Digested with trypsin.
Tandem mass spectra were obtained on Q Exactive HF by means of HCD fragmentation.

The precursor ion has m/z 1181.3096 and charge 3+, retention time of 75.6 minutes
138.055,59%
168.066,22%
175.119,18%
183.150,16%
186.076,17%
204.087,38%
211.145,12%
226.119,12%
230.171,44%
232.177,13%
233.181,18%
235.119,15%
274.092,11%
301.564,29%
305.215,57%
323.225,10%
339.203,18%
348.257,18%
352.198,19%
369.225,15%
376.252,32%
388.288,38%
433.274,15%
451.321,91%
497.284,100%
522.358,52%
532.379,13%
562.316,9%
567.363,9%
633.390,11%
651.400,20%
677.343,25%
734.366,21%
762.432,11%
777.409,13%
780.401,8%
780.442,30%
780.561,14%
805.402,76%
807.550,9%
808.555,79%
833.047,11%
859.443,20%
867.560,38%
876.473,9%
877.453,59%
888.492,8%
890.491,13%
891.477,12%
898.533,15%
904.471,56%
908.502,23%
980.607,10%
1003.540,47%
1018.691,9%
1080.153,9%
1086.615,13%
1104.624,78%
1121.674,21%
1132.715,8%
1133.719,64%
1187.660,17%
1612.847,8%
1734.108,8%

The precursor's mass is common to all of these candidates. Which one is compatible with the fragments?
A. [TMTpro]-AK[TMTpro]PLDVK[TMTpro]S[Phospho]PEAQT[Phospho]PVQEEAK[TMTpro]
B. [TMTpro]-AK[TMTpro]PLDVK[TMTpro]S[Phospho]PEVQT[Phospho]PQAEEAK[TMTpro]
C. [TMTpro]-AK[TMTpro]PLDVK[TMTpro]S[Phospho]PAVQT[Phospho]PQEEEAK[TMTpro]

A, peptide [TMTpro]-AK[TMTpro]PLDVK[TMTpro]S[Phospho]PEAQT[Phospho]PVQEEAK[TMTpro]. The b and y ions that match come to 12 for A, 10 for B and 10 for C.

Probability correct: 0.99
Peak labels: y1 = 451.321 | y2 = 522.358 | y3 = 651.400 | y4 = 780.442 | y5 = 908.502 | y7 = 1104.624 | b1 = 376.252 | b2 = 808.555 | b4 = 1018.691 | b5 = 1133.719 | b5++ = 567.363 | b7++ = 833.047 | y3-H2O = 633.390 | y4-H2O = 762.432 | y5-H2O = 890.491 | y5-NH3 = 891.477 | y7-H2O = 1086.615 | y8-H3PO4 = 1187.660 | y12-H3PO4 = 1612.847 | b8-H3PO4 = 1734.108 | b8-H3PO4++ = 867.560 | b10-H3PO4++ = 980.607 | b12-H3PO4++ = 1080.153 | a1 = 348.257 | a2 = 780.561 | internal PL-CO = 183.150 | internal PL = 211.145 | internal VK[TMTpro] = 532.379 | whole tag = 305.215